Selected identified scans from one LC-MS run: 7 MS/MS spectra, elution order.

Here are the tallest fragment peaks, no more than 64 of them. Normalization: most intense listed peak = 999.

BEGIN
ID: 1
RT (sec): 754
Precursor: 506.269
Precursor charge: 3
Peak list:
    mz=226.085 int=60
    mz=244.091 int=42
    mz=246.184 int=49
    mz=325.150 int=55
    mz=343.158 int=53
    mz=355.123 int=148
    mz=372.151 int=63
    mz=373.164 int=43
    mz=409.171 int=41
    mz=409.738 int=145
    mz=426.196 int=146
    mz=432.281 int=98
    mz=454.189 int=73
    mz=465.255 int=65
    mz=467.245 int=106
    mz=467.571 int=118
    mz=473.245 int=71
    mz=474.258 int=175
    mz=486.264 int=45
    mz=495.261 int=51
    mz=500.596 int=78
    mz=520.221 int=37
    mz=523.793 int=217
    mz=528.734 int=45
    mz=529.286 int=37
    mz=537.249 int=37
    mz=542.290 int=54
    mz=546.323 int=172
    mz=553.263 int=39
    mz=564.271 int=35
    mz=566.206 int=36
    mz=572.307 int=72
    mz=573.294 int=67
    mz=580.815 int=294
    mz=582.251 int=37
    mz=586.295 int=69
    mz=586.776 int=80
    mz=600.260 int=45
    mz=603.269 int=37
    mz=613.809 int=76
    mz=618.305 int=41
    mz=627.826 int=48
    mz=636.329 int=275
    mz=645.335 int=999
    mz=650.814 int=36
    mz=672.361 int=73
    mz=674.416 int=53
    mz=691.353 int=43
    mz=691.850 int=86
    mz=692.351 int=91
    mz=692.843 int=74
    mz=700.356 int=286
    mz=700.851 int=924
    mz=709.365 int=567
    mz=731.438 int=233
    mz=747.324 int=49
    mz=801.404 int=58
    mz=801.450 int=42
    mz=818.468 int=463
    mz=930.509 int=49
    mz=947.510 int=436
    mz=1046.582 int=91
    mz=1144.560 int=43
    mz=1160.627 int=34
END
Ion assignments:
y4	432.281
y5 +N	546.323
y6 +K	674.416
y7 +G	731.438
y8 +S	818.468
y8(2+)	409.738
y9 +E	947.510
y9(2+)	474.258
y10 +V	1046.582
y10(2+)	523.793
y11 +N	1160.627
y11(2+)	580.815
y12(2+) +E	645.335
y13(2+) +Q	709.365
y13(3+)	473.245
b11(2+)	586.776
y8-17	801.450
y9-18(2+)	465.255
y11-17(2+)	572.307
y12-18(2+)	636.329
y13-18(2+)	700.356
y13-17(2+)	700.851
b4-17	454.189
b5-17	553.263
prec-17(3+)	500.596
int(EN)	244.091
int(ENV-18)	325.150
int(ENV)	343.158
int(QEN)	372.151
Shortlist:
#1 VQENVESGKNSVVK (99%)

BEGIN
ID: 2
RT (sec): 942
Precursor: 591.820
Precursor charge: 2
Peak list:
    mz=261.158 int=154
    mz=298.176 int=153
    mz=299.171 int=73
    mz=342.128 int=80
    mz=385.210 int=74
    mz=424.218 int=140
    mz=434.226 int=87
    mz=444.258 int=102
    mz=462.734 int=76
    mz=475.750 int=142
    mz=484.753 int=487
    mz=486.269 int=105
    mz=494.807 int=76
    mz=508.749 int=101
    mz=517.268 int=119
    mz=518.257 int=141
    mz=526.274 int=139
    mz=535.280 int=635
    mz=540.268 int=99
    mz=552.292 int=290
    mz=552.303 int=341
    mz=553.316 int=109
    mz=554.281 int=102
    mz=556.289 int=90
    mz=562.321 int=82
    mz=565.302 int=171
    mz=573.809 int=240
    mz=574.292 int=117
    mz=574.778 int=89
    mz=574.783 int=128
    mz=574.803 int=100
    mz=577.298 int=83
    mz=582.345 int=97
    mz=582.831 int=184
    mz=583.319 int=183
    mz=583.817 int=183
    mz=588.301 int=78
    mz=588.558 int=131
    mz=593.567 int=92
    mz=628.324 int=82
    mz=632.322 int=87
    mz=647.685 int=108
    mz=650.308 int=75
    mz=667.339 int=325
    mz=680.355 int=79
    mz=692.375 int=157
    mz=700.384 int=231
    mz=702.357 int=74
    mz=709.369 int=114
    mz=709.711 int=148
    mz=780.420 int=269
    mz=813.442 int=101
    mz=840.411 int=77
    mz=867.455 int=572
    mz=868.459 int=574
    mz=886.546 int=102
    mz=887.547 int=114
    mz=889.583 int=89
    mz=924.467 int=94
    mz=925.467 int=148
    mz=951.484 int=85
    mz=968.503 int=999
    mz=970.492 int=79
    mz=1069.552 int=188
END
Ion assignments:
y2 +NK	261.158
y3 +Y	424.218
y4 +K	552.303
y5 +D	667.339
y6 +L	780.420
y7 +S	867.455
y7(2+)	434.226
y8 +T	968.503
y8(2+)	484.753
y9 +T	1069.552
y9(2+)	535.280
y5-17	650.308
y8-17	951.484
y8-18(2+)	475.750
y9-18(2+)	526.274
b3-18	298.176
b4-18	385.210
y7+i	868.459
Shortlist:
#1 LTTSLDKYNK (99%)

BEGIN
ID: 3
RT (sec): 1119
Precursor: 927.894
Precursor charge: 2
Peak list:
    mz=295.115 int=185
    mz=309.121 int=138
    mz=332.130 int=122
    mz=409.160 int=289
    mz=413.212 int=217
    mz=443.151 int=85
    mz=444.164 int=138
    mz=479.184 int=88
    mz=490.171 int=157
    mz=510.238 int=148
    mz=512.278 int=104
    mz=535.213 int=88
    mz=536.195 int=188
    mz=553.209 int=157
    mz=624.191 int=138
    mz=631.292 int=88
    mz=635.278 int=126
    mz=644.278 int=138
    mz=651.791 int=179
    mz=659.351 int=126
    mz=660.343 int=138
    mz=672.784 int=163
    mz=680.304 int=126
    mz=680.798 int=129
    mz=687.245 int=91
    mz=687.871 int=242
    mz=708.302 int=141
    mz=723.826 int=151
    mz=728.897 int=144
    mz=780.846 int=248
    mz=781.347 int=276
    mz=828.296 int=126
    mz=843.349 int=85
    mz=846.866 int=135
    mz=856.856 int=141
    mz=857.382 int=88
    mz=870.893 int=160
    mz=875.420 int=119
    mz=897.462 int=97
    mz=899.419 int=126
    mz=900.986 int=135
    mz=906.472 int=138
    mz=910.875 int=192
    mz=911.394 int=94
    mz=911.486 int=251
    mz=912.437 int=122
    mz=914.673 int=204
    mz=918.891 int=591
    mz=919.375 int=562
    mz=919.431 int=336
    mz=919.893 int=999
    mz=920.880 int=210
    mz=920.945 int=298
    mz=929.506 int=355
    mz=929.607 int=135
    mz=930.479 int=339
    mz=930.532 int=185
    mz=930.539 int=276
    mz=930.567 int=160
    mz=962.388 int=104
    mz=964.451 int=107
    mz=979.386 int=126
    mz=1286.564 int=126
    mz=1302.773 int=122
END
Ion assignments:
y3 +HEK	413.212
y4 +V	512.278
y5 +F	659.351
y12(2+)	651.791
y13(2+) +G	680.304
y14(2+) +S	723.826
y15(2+) +N	780.846
b2 +YM	295.115
b3 +N	409.160
b5 +SG	553.209
b10	979.386
prec-18(2+)	918.891
prec-17(2+)	919.375
y15(2+)+i	781.347
Shortlist:
#1 YMNSGPGNASGC[Carbamidomethyl]FVHEK (99%)

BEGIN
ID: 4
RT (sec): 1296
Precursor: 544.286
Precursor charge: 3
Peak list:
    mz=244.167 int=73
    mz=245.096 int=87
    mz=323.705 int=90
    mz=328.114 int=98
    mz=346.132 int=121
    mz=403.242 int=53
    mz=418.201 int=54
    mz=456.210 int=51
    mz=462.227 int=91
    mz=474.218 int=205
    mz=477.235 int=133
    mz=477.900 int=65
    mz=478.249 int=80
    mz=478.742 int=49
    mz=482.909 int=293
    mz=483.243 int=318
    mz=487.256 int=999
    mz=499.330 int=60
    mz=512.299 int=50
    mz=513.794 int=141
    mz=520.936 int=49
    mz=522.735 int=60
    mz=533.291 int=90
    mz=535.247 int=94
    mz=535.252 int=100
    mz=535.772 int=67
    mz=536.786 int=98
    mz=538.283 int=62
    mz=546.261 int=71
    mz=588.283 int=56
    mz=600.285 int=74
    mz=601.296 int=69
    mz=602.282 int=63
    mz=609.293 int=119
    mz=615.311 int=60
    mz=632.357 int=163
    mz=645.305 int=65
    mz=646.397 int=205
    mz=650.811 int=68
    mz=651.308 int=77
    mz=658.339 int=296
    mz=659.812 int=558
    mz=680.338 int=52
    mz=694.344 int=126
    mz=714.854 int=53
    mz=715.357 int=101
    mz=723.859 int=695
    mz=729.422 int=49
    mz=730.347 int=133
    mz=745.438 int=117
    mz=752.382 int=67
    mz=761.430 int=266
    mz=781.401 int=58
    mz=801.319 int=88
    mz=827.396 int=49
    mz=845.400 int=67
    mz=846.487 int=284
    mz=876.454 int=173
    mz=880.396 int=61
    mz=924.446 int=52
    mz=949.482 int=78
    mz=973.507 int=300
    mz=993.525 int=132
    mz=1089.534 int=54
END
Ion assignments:
y2 +PK	244.167
y4 +RV	499.330
y5 +F	646.397
y5(2+)	323.705
y6 +D	761.430
y7 +D	876.454
y8 +P	973.507
y8(2+)	487.256
y10(2+) +ED	609.293
y11(2+) +T	659.812
y12(2+) +K	723.859
y12(3+)	482.909
b6	658.339
b12(2+)	694.344
y8-18(2+)	478.249
y8-17(2+)	478.742
y9-18(2+)	535.772
y10-18(2+)	600.285
y11-18(2+)	650.811
y11-17(2+)	651.308
y12-18(2+)	714.854
y12-17(2+)	715.357
prec-18(3+)	538.283
int(DPD)	328.114
int(FRV)	403.242
int(KTED)	474.218
int(PDDFRV)	730.347
y12(3+)+i	483.243
Shortlist:
#1 AIKTEDPDDFRVPK (99%)

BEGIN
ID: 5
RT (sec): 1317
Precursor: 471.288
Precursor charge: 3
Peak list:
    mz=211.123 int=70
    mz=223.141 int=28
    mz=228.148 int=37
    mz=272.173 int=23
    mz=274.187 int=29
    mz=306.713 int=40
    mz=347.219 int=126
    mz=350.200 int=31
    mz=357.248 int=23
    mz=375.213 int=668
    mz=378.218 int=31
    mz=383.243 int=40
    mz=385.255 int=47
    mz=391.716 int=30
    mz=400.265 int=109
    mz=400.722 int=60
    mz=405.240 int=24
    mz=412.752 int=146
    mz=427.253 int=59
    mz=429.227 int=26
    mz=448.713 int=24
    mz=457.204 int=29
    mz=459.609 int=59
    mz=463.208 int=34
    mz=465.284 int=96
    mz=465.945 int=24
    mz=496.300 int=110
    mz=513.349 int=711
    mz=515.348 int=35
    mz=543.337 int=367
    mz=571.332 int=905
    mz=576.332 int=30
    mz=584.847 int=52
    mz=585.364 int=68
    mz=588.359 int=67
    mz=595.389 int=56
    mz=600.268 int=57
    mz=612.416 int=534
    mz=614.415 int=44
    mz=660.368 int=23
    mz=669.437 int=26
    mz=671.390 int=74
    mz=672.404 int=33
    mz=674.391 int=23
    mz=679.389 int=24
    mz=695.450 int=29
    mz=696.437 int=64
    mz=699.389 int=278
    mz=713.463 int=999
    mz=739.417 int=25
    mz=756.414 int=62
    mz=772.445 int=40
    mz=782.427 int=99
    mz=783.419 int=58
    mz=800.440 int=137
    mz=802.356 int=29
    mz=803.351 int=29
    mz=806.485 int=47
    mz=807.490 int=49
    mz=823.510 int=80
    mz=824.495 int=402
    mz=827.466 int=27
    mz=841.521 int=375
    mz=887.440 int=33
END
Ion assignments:
y3 +RPK	400.265
y4 +I	513.349
y5 +V	612.416
y5(2+)	306.713
y6 +T	713.463
y7 +Q	841.521
b2 +AR	228.148
b3 +F	375.213
b5 +PV	571.332
b6 +Q	699.389
b6(2+)	350.200
b7 +T	800.440
b7(2+)	400.722
b10(2+) +VIR	584.847
y3-17	383.243
y5-17	595.389
y6-18	695.450
y6-17	696.437
y7-18	823.510
y7-17	824.495
y7-17(2+)	412.752
b7-18	782.427
b7-17	783.419
b7-18(2+)	391.716
b10-17(2+)	576.332
a3	347.219
a5	543.337
a7	772.445
prec-18(3+)	465.284
Shortlist:
#1 ARFPVQTVIRPK (99%)

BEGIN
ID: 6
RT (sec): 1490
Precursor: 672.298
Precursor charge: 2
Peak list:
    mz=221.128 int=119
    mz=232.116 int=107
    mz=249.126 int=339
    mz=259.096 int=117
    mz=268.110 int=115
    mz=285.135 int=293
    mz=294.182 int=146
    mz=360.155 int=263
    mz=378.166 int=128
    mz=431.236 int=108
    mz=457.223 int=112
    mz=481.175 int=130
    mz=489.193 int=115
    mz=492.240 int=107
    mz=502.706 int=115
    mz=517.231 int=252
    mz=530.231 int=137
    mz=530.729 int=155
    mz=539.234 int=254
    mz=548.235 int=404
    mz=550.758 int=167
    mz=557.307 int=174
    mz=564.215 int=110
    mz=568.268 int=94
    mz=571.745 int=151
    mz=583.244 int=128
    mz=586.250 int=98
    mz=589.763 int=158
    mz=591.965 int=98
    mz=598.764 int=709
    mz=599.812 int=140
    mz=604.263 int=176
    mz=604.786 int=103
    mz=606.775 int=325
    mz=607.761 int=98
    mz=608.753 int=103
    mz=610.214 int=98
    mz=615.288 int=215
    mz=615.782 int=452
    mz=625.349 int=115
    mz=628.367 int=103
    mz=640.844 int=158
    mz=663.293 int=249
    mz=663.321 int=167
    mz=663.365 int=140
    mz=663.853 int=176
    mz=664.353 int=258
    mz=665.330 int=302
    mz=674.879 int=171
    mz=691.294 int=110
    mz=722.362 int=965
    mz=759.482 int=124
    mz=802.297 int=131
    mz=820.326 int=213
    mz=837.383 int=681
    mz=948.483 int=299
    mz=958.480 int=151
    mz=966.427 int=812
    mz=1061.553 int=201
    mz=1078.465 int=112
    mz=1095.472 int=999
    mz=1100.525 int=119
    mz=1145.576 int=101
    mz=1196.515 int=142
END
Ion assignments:
y2 +FK	294.182
y3 +H	431.236
y5 +SF	665.330
y6 +G	722.362
y7 +D	837.383
y8 +E	966.427
y9 +E	1095.472
y9(2+)	548.235
y10 +T	1196.515
y10(2+)	598.764
b2 +FT	249.126
b3 +E	378.166
y9-17	1078.465
y9-18(2+)	539.234
y10-18(2+)	589.763
b3-18	360.155
b4-18	489.193
a2	221.128
prec-18(2+)	663.293
int(FH)	285.135
Shortlist:
#1 FTEEDGSFHFK (99%)

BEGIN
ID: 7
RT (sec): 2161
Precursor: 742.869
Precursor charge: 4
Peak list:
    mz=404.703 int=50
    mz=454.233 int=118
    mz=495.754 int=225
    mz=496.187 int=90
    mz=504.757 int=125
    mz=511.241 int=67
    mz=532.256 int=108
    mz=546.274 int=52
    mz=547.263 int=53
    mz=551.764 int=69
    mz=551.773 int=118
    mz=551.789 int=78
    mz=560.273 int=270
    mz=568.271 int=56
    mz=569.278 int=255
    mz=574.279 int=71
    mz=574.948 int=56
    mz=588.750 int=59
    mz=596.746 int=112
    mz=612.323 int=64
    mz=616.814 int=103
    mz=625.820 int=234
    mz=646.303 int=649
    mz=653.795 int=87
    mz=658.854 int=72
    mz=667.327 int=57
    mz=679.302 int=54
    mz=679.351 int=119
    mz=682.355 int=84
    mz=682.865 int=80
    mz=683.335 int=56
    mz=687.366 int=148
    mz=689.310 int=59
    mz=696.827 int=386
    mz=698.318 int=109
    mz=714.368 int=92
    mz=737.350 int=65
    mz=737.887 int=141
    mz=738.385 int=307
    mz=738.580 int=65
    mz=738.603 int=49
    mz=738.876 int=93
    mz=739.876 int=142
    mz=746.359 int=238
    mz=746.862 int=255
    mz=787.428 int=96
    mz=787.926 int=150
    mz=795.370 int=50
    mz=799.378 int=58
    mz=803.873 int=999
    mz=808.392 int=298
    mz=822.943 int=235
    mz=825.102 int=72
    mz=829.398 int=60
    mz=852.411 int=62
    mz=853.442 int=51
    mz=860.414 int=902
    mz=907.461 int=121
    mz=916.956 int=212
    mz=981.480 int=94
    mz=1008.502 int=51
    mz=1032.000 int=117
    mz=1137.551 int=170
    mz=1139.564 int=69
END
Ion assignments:
y6	714.368
b7	679.351
b8 +E	808.392
b8(2+)	404.703
b9 +V	907.461
b9(2+)	454.233
b10 +T	1008.502
b10(2+)	504.757
b11 +E	1137.551
b11(2+)	569.278
b12(2+) +I	625.820
b14(2+) +ID	739.876
y13-17(2+)	737.350
b10-18(2+)	495.754
b11-18(2+)	560.273
b12-18(2+)	616.814
int(C[Carbamidomethyl]RPP)	511.241
Shortlist:
#1 SIHNGGIEVTEIIDVTPMPHNGC[Carbamidomethyl]RPPK (90%)

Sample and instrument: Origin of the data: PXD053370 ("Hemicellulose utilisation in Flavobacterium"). Biological source: Flavobacterium sp. F52. The sample: material: whole cells; medium: minimal A medium with glucose. The protease here was trypsin. Mass spectrometer used: Orbitrap Fusion.